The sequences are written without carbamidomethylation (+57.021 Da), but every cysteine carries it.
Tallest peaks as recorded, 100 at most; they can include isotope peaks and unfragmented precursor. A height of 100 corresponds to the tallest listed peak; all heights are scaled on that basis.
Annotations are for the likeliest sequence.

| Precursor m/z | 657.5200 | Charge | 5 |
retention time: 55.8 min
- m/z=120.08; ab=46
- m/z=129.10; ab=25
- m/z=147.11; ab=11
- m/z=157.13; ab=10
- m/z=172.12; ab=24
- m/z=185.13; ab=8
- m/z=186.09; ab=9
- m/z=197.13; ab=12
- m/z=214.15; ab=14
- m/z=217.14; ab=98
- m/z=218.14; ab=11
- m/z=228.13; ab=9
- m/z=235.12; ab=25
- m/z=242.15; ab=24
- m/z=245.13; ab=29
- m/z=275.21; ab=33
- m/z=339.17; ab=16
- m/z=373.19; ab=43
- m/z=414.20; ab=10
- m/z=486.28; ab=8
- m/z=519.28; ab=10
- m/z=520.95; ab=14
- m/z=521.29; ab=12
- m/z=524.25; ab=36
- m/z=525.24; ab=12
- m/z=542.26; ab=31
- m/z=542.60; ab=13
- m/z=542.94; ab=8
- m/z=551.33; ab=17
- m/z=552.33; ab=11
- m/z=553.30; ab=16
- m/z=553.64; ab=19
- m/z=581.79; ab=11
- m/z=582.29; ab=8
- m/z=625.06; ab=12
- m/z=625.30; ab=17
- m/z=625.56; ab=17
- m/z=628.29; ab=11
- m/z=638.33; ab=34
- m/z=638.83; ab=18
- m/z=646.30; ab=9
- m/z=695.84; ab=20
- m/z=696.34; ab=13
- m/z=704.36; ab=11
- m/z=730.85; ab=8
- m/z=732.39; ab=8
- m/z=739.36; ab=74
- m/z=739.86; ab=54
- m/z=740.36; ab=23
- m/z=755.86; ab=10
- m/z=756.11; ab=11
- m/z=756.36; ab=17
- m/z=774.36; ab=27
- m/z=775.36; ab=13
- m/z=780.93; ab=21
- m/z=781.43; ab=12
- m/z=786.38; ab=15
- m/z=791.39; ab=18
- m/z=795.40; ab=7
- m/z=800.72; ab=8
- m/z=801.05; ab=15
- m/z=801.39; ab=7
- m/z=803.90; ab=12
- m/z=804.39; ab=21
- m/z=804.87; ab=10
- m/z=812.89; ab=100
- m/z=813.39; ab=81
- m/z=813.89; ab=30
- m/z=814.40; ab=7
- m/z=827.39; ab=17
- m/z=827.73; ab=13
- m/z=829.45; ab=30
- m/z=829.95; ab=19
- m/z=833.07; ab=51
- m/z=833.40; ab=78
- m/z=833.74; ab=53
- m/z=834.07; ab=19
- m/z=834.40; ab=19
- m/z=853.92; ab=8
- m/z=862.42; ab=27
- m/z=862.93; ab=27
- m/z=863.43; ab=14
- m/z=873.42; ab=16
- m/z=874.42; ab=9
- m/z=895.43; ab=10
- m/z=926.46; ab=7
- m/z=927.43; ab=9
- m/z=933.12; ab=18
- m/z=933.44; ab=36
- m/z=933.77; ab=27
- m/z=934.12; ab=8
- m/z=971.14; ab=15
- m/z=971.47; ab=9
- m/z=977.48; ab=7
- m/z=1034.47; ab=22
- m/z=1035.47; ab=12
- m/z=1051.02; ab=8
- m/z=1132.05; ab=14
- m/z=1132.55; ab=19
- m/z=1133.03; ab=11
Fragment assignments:
mz,ion
120.08,imm. F
129.10,y1-H2O
147.11,y1
186.09,NA internal
214.15,LQ-CO internal
217.14,a2
218.14,a2+i
228.13,IN internal
235.12,PH internal
242.15,LQ internal
245.13,b2
275.21,y2
373.19,b3
414.20,INAD internal
486.28,b4
519.28,y4
542.26,y14³⁺
542.60,y14³⁺+i
542.94,y14³⁺+2i
581.79,y10²⁺
582.29,y10²⁺+i
638.33,y11²⁺
638.83,y11²⁺+i
695.84,y12²⁺
696.34,y12²⁺+i
704.36,y6
730.85,y13-NH3²⁺
739.36,y13²⁺
739.86,y13²⁺+i
740.36,y13²⁺+2i
774.36,y7-NH3
775.36,y7-NH3+i
786.38,b7
791.39,y7
800.72,y20³⁺
801.05,y20³⁺+i
803.90,y14-H2O²⁺
804.39,y14-NH3²⁺
812.89,y14²⁺
813.39,y14²⁺+i
813.89,y14²⁺+2i
814.40,y14²⁺+3i
833.07,y21³⁺
833.40,y21³⁺+i
833.74,y21³⁺+2i
834.07,y21³⁺+3i
853.92,y15-NH3²⁺
862.42,y15²⁺
862.93,y15²⁺+i
863.43,y15²⁺+2i
926.46,y16²⁺
933.12,y24³⁺
1034.47,y9
1035.47,y9+i
1132.05,y19²⁺
1132.55,y19²⁺+i
Suggested sequence: MLQINADPHYFTQVFSDLKNESGQEDKK at M+1
P(correct): 90%
Runners-up: n/a
Share of listed intensity explained: 69% | Bonds covered: 19 of 27 | Source protein: Cyclin-dependent kinase 5 activator 1 (CDK5R1, Q15078) | Residues: 272-299

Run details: The sample was prepared from Homo sapiens. Digestion of the proteins employed trypsin. Acquired with HCD fragmentation.